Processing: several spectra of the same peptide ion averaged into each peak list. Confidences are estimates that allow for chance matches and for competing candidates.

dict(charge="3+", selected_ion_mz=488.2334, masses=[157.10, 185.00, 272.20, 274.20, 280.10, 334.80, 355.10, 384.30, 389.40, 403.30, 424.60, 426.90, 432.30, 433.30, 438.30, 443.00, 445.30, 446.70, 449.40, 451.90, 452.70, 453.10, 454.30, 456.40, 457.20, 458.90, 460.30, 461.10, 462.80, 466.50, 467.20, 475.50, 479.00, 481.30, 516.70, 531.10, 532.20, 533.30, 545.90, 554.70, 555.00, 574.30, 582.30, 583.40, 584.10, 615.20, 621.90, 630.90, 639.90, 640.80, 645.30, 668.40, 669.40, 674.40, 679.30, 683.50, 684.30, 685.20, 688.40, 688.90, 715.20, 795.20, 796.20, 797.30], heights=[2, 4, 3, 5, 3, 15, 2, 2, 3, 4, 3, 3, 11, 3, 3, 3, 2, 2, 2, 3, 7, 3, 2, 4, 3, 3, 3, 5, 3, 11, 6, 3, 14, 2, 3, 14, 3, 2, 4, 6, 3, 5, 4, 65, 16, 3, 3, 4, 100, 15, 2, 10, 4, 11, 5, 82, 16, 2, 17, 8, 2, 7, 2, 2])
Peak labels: 185.00 b2; 272.20 y2; 334.80 y5++; 355.10 b4; 432.30 y3; 433.30 y3 M+1; 466.50 b9++; 531.10 y4; 532.20 y4 M+1; 583.40 y10++; 639.90 y11++; 668.40 y5; 669.40 y5 M+1; 674.40 y12-H2O++; 683.50 y12++; 795.20 b8; 796.20 b8 M+1
Likeliest peptide: PSLGESSHHVC[+57.0215]PR, probability 0.99
Elemental formula: C60H95N21O20S; Monoisotopic mass: 1461.6783 Da; Intensity explained: 61%; Protein match: Ribonuclease E (rne, P21513); Taxon: Escherichia coli

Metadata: The sample material stems from Escherichia coli. Dissociation method: CID. Fragment m/z values are accurate only to about 0.5.